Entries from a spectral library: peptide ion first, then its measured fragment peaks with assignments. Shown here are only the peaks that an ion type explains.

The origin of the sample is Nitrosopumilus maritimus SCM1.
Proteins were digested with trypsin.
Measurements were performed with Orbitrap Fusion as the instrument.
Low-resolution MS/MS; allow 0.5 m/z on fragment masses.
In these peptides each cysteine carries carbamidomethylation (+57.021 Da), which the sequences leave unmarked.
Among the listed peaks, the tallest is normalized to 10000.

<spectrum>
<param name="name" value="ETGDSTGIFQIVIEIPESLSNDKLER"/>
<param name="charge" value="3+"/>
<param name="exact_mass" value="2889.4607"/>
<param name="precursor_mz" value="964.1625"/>
<ions>
<Peak mz="203.05" rel_int="583" ann="a2"/>
<Peak mz="213.12" rel_int="1067" ann="b2-18"/>
<Peak mz="385.12" rel_int="919" ann="b4-18"/>
<Peak mz="472.18" rel_int="708" ann="b5-18"/>
<Peak mz="545.37" rel_int="602" ann="y4"/>
<Peak mz="573.22" rel_int="824" ann="b6-18"/>
<Peak mz="644.78" rel_int="3080" ann="y11^2"/>
<Peak mz="700.91" rel_int="1505" ann="y12^2"/>
<Peak mz="861.35" rel_int="708" ann="y7"/>
<Peak mz="871.55" rel_int="1164" ann="y15^2"/>
<Peak mz="890.45" rel_int="593" ann="b9-18"/>
<Peak mz="928.15" rel_int="1016" ann="y16^2"/>
<Peak mz="992.18" rel_int="1614" ann="y17^2"/>
<Peak mz="1043.51" rel_int="1415" ann="y9-18"/>
<Peak mz="1065.58" rel_int="2133" ann="y18^2"/>
<Peak mz="1107.54" rel_int="6073" ann="b21-18^2 or b21-17^2"/>
<Peak mz="1122.36" rel_int="821" ann="y19^2"/>
<Peak mz="1150.65" rel_int="1492" ann="y20^2"/>
<Peak mz="1201.20" rel_int="7944" ann="y21^2"/>
<Peak mz="1269.63" rel_int="596" ann="y11-18"/>
<Peak mz="1287.68" rel_int="10000" ann="y11"/>
<Peak mz="1288.62" rel_int="4118" ann="y11+i"/>
<Peak mz="1330.77" rel_int="5378" ann="y24^2"/>
<Peak mz="1359.10" rel_int="3045" ann="b25^2"/>
<Peak mz="1400.81" rel_int="1647" ann="y12"/>
<Peak mz="1642.80" rel_int="817" ann="y14"/>
</ions>
</spectrum>
Estimated confidence: confident, 99%

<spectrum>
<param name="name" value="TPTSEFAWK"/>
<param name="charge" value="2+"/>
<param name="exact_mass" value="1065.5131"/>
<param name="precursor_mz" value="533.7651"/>
<ions>
<Peak mz="120.10" rel_int="2196" ann="immonium F"/>
<Peak mz="129.08" rel_int="3872" ann="y1-18"/>
<Peak mz="147.11" rel_int="2988" ann="y1"/>
<Peak mz="159.10" rel_int="2120" ann="immonium W"/>
<Peak mz="171.04" rel_int="5635" ann="a2"/>
<Peak mz="199.15" rel_int="5063" ann="b2"/>
<Peak mz="300.18" rel_int="1017" ann="b3"/>
<Peak mz="333.24" rel_int="2913" ann="y2"/>
<Peak mz="404.22" rel_int="1024" ann="y3"/>
<Peak mz="483.28" rel_int="10000" ann="y8^2"/>
<Peak mz="498.25" rel_int="4268" ann="b5-18"/>
<Peak mz="524.76" rel_int="2347" ann="precursor-18^2"/>
<Peak mz="551.36" rel_int="1621" ann="y4"/>
<Peak mz="680.33" rel_int="1171" ann="y5"/>
<Peak mz="767.39" rel_int="4353" ann="y6"/>
<Peak mz="768.45" rel_int="2070" ann="y6+i"/>
<Peak mz="868.42" rel_int="6621" ann="y7"/>
<Peak mz="965.52" rel_int="1161" ann="y8"/>
</ions>
</spectrum>
Estimated confidence: confident, 99%

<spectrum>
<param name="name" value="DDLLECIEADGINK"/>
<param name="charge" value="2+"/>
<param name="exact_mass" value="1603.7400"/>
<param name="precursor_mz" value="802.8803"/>
<ions>
<Peak mz="129.09" rel_int="721" ann="y1-18"/>
<Peak mz="147.11" rel_int="703" ann="y1"/>
<Peak mz="231.08" rel_int="1648" ann="b2"/>
<Peak mz="243.19" rel_int="1830" ann="y2-18"/>
<Peak mz="261.15" rel_int="2666" ann="y2"/>
<Peak mz="316.23" rel_int="1340" ann="a3"/>
<Peak mz="344.17" rel_int="8433" ann="b3"/>
<Peak mz="356.23" rel_int="568" ann="y3-18"/>
<Peak mz="413.23" rel_int="963" ann="y4-18"/>
<Peak mz="429.28" rel_int="894" ann="a4"/>
<Peak mz="431.27" rel_int="3140" ann="y4"/>
<Peak mz="457.24" rel_int="1637" ann="b4"/>
<Peak mz="458.34" rel_int="540" ann="b4+i"/>
<Peak mz="528.31" rel_int="572" ann="y5-18"/>
<Peak mz="546.35" rel_int="1602" ann="y5"/>
<Peak mz="547.31" rel_int="575" ann="y5+i"/>
<Peak mz="558.39" rel_int="609" ann="a5"/>
<Peak mz="586.32" rel_int="1187" ann="b5"/>
<Peak mz="599.37" rel_int="599" ann="y6-18"/>
<Peak mz="617.39" rel_int="3103" ann="y6"/>
<Peak mz="618.35" rel_int="611" ann="y6+i"/>
<Peak mz="746.44" rel_int="4573" ann="y7"/>
<Peak mz="747.35" rel_int="845" ann="y7+i"/>
<Peak mz="859.53" rel_int="2822" ann="y8"/>
<Peak mz="860.53" rel_int="981" ann="y8+i"/>
<Peak mz="1002.47" rel_int="830" ann="y9-17"/>
<Peak mz="1019.56" rel_int="7837" ann="y9"/>
<Peak mz="1020.58" rel_int="2375" ann="y9+i"/>
<Peak mz="1130.62" rel_int="1630" ann="y10-18"/>
<Peak mz="1131.61" rel_int="847" ann="y10-18+i"/>
<Peak mz="1148.57" rel_int="10000" ann="y10"/>
<Peak mz="1149.58" rel_int="3669" ann="y10+i"/>
<Peak mz="1261.68" rel_int="2788" ann="y11"/>
<Peak mz="1262.66" rel_int="941" ann="y11+i"/>
</ions>
</spectrum>
Estimated confidence: confident, 99%